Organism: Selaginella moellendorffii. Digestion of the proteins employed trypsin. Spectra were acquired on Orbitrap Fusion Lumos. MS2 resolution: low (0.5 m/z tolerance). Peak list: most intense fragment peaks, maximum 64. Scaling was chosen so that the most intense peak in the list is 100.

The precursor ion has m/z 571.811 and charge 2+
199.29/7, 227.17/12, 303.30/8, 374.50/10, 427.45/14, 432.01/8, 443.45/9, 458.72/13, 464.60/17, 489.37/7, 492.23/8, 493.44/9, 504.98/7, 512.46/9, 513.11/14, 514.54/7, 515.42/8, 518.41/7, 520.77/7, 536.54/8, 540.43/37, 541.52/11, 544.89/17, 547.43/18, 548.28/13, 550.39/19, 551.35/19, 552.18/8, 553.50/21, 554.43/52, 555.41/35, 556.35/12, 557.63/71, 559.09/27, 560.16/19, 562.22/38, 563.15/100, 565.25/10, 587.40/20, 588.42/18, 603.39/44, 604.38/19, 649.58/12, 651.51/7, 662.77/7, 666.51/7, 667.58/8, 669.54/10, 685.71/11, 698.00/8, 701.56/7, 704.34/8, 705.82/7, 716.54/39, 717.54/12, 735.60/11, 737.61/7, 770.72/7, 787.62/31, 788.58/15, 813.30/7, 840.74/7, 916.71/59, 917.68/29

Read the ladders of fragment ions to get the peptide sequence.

Precursor m/z 571.811, charge 2+, neutral mass 1141.607 Da.

y series read C-terminus first; origin at water plus a proton (19.018):
y? 303.30: +284.28 = possibly F + H, or H + M(+15.99), or K/Q + R (order not shown)
y? 374.50: +71.20 = A
y? 489.37: +114.87 = D
y? 603.39: +114.02 = N
y? 716.54: +113.15 = L/I
y? 787.62: +71.08 = A
y? 916.71: +129.09 = E
Step from the last y ion to MH+: 225.90 = possibly E + P, or L/I + L/I (order not shown)

Reading from the N-terminal end, the b series starts at a proton (1.007):
b2 227.17: +226.16 = possibly E + P, or L/I + L/I (order not shown)
b4 427.45: +200.28 = possibly A + E, or C + P, or L/I + S, or T + V (order not shown)
b5 540.43: +112.98 = L/I
b? 840.74: +300.31 = possibly H + Y, or N + W (order not shown)
Delta (MH+ - H2O - last b): 283.86 = possibly F + H, or H + M(+15.99), or K/Q + R (order not shown)

That gives [226.16]EALNDA[284.28]; these steps do not settle the rest. Leu and Ile weigh the same, so both are written L.

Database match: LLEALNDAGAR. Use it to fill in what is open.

226.16 = LL (calculated 226.168)
284.28 = GAR (calculated 284.160)
The peptide's calculated mass is 1141.609 Da.

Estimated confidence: very high
Annotation: a2 199.29; b2 227.17; y3 303.30; y4 374.50; b4 427.45; y5 489.37; y10²⁺ 515.42; b5 540.43; b5 iso1 541.52; p-H2O²⁺ 563.15; y6 603.39; y6 iso1 604.38; y7 716.54; y7 iso1 717.54; y8 787.62; y8 iso1 788.58; b8 840.74; y9 916.71; y9 iso1 917.68